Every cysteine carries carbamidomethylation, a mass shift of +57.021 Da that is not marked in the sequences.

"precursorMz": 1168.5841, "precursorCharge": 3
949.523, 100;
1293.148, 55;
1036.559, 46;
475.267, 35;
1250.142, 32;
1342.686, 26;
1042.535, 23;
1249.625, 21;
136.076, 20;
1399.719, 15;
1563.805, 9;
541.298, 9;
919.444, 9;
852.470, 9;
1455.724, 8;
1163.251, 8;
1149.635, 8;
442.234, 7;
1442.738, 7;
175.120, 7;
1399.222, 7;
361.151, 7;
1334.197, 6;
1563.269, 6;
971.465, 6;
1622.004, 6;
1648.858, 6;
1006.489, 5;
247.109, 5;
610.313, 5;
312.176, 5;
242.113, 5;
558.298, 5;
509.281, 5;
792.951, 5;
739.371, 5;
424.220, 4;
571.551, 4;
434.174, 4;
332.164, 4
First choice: YTNPGSSLVSPSLAASSTLTDSSMLSPPQTTLHR
Est. probability: 0.90
Modified residues: none
Chemical formula: C149H243N41O54S
Calculated monoisotopic mass: 3502.7250 Da
Precursor error: +1.6 ppm
Explained intensity: 79%
Protein: Myocyte-specific enhancer factor 2A (MEF2A, Q02078)
Annotation:
m/z 949.52: y8
m/z 1293.15: y25(2+)
m/z 1036.56: y9
m/z 475.27: y8(2+)
m/z 1342.69: y26(2+)
m/z 1042.54: y31(3+)
m/z 1249.63: y24(2+)
m/z 136.08: immonium Y
m/z 1399.72: y27(2+) M+1
m/z 541.30: int PQTTL
m/z 919.44: b9
m/z 852.47: y7
m/z 1149.64: y10
m/z 1442.74: y28(2+)
m/z 175.12: y1
m/z 1399.22: y27(2+)
m/z 361.15: b3-H2O
m/z 1563.27: y31(2+)
m/z 1006.49: b10
m/z 247.11: b2-H2O
m/z 312.18: y2
m/z 242.11: int PGS
m/z 509.28: y4-NH3
m/z 424.22: int PPQT
m/z 332.16: int SML

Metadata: Origin (species): Homo sapiens. Fragmentation technique: HCD.